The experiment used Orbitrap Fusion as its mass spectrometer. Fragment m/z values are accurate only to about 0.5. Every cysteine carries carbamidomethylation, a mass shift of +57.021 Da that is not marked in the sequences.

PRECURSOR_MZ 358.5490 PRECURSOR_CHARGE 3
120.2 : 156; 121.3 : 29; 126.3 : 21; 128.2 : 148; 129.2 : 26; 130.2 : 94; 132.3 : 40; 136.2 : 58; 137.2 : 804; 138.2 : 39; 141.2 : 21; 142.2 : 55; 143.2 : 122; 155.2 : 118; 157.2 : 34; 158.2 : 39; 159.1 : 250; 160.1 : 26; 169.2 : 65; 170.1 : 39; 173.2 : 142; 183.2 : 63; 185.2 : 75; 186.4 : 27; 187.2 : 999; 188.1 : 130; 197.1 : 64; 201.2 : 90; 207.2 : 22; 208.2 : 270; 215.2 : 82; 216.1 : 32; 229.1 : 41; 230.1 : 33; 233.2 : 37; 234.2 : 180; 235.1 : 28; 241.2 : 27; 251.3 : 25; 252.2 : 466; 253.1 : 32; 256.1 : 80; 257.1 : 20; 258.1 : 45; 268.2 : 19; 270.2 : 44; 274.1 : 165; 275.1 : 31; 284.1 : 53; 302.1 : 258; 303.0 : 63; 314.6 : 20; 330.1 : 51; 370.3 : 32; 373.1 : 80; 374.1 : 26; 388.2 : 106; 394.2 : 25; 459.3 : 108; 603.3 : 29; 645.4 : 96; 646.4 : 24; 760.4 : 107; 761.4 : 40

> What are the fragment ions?
155.2 y1 | 252.2 y2 | 388.2 y3 | 459.3 y4 | 645.4 y5 | 760.4 y6 | 201.2 b2 | 215.2 b4^2+ | 137.2 y1-H2O | 234.2 y2-H2O | 370.3 y3-H2O | 173.2 a2 | 159.1 immonium W | 646.4 y5 M+1 | 761.4 y6 M+1

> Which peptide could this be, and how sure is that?
VTLDWAK[+8.0142]PK[+8.0142]
Confidence in the match: 99%